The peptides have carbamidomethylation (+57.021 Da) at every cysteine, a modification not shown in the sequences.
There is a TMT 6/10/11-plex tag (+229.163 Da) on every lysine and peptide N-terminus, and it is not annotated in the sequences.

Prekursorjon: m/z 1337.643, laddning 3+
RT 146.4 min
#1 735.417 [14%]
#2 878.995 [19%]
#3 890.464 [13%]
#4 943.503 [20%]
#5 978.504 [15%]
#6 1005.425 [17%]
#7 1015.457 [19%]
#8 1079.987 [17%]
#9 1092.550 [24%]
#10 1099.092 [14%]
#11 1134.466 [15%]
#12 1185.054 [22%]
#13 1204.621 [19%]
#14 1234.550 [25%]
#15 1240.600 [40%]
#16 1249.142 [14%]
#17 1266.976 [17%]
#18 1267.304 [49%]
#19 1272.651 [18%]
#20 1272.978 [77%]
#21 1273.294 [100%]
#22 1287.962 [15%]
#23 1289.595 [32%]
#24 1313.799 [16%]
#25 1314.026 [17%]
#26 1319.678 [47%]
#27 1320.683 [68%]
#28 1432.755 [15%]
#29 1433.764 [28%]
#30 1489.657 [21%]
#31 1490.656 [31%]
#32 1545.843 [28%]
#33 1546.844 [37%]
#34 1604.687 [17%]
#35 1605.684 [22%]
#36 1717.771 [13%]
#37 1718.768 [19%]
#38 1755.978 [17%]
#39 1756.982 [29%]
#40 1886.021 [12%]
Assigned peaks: 1320.683 = y10+ 13C | 1319.678 = y10+ | 1546.844 = y12+ 13C | 1490.656 = b10+ 13C | 1756.982 = y14+ 13C | 1545.843 = y12+ | 1092.550 = y8+ | 1605.684 = b11+ 13C | 1489.657 = b10+ | 1718.768 = b12+ 13C | 1604.687 = b11+ | 1755.978 = y14+ | 1005.425 = b6+ | 978.504 = y7+ | 1134.466 = b7+ | 1432.755 = y11+ | 735.417 = y5+ | 1717.771 = b12+
Proposed sequence: NLHES[Phospho]DEQNIDILT[Phospho]DEPILLNLNNEGSTNK (prob. 0.90)
Monoisotopic mass: 4009.8965 Da
Explained intensity: 43%
Source protein: Uncharacterized protein (PF3D7_1238500, Q8I538)
Precursor neutral mass: 4009.907 Da
Stretches of unproven order: N1-D6, Q8-I10, L13-E16, P17-I18, N21-L22, N24-E25, G26-K30

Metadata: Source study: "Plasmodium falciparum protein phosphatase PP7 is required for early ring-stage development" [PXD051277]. Sample source (organism): Plasmodium falciparum 3D7. Recorded for this sample: strain: 3D7 DiCre PP7-HA:loxP; material: schizonts (saponin-lysed parasite pellet); medium: RPMI 1640 with Albumax II in human erythrocytes; extract: SMOAC phosphopeptide enrichment, basic reversed-phase fractionation; tmt channels: vehicle (DMSO) vs rapamycin-induced PP7 disruption, 5 each; fraction: fraction 4. The sample was digested using trypsin. Data were collected with CID fragmentation on Orbitrap Eclipse.